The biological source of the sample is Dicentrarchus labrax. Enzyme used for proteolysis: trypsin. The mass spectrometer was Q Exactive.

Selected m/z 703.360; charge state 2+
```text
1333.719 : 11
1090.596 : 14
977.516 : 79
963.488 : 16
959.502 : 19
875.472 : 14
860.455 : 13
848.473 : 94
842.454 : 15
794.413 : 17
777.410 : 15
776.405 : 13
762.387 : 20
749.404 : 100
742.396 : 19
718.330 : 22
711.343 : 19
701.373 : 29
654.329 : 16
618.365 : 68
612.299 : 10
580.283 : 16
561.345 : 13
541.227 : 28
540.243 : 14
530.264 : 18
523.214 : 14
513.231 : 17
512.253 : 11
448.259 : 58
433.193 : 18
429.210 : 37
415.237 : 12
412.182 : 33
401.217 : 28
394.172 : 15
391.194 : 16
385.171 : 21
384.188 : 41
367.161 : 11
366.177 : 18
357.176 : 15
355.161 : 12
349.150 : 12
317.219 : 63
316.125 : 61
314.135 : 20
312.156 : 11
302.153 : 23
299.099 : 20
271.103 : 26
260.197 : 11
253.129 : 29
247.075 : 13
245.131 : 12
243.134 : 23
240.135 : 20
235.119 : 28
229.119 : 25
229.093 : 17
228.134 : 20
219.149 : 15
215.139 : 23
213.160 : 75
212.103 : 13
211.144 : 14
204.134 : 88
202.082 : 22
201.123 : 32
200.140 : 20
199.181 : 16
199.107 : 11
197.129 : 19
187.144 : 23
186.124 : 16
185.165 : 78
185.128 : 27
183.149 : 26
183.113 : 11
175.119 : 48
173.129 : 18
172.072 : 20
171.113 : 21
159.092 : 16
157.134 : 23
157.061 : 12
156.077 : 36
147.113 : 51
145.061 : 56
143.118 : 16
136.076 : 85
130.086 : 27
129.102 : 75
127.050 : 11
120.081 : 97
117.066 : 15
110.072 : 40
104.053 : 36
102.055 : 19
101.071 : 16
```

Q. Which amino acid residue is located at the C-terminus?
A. K, that is, lysine.

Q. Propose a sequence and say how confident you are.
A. SGGNLEVMGLMLGK (confident, 99%)

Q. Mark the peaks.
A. immonium E = 102.06, immonium M = 104.05, a2 = 117.07, b2-H2O = 127.05, y1-H2O = 129.10, y1-NH3 = 130.09, b2 = 145.06, y1 = 147.11, y2-H2O = 186.12, b3 = 202.08, y2 = 204.13, GGN internal = 229.09, b4-NH3 = 299.10, MGL internal = 302.15, b4 = 316.13, y3 = 317.22, NLE internal = 357.18, a5 = 401.22, b5-NH3 = 412.18, GLML internal = 415.24, b5 = 429.21, MGLM internal = 433.19, y4 = 448.26, b6-H2O = 540.24, b6-NH3 = 541.23, y5 = 561.35, y6 = 618.37, y7 = 749.40, y8 = 848.47, y9-H2O = 959.50, y9 = 977.52, y10 = 1090.60

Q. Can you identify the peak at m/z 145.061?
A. m/z 145.061: b2, the first 2 residues (SG), charge 1+.

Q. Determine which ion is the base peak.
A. The ion at m/z 749.404 is y7, corresponding to the last 7 residues (MGLMLGK), charge 1+.

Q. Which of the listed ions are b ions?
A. b2, b3, b4 and b5.

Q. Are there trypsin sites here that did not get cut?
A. No.